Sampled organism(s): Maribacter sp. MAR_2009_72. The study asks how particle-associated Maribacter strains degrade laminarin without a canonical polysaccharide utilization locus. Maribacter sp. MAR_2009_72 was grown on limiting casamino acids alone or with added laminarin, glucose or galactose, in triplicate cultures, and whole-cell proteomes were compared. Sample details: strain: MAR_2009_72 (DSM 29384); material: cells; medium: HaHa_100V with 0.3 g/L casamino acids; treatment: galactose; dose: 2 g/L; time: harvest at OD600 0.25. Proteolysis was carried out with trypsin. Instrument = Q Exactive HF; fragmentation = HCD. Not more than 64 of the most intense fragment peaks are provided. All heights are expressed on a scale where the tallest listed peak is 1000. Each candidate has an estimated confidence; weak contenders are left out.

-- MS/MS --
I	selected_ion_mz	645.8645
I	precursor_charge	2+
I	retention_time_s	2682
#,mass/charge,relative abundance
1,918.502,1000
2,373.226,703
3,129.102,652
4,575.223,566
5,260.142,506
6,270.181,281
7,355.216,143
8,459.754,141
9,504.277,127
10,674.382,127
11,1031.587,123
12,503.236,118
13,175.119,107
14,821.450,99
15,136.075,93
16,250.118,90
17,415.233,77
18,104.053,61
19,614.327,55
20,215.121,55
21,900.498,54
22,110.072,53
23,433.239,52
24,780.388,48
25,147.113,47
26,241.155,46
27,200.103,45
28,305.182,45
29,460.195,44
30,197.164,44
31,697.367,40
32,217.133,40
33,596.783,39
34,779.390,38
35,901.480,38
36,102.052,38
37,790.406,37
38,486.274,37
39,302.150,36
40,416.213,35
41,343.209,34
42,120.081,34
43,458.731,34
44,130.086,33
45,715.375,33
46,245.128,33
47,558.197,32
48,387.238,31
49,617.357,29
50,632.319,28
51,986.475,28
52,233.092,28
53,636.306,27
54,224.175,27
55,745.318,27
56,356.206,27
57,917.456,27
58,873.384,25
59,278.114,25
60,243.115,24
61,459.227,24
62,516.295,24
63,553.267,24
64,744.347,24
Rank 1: MKLPFGIAQTGK
Match confidence: uncertain, 50%
Close rivals: MKIPFGIAQTGK (uncertain, 50%)
These differ only by I and L, which have the same mass.
Measured neutral mass: 1289.714 Da
Peak annotations (first sequence):
* 918.502 = y9
* 373.226 = b3
* 129.102 = y1-H2O
* 260.142 = b2
* 355.216 = b3-H2O
* 459.754 = y9++
* 504.277 = y5
* 1031.587 = y10
* 821.450 = y8
* 415.233 = y4-H2O
* 104.053 = imm(M)
* 614.327 = internal PFGIAQ
* 900.498 = y9-H2O
* 433.239 = y4
* 147.113 = y1
* 200.103 = internal AQ
* 305.182 = y3
* 217.133 = internal PF-CO
* 901.480 = y9-NH3
* 486.274 = internal PFGIA
* 302.150 = internal PFG
* 416.213 = y4-NH3
* 120.081 = imm(F)
* 130.086 = y1-NH3
* 245.128 = internal PF
* 243.115 = b2-NH3
* 516.295 = y10++